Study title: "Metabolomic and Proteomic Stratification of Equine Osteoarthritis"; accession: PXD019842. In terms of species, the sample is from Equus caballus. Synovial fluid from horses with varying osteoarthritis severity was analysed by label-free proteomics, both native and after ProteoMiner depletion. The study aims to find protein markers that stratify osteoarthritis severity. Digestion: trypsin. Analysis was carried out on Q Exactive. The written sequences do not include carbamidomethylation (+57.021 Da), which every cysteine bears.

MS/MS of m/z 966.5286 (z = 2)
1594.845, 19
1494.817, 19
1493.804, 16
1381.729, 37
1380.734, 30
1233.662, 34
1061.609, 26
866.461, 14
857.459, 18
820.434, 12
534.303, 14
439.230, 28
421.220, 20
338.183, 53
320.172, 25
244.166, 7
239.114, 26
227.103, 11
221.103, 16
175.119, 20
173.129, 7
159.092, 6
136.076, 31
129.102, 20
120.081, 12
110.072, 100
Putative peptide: SLHTLFGDKLCTVATLR
Assignment confidence: confident
Theoretical neutral mass: 1931.0299 Da | Intensity explained: 88% | Backbone bonds with an ion: 8 of 16 | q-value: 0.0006
Labelled peaks:
110.072  imm. H
120.081  imm. F
173.129  a2
175.119  y1
221.103  int HT-18
239.114  int HT
320.172  b3-18
338.183  b3
421.220  b4-18
439.230  b4
534.303  b5-18
820.434  y7
857.459  y15-18^2
866.461  y15^2
1061.609  y9
1233.662  y11
1380.734  y12
1381.729  y12 13C
1493.804  y13
1494.817  y13 13C
1594.845  y14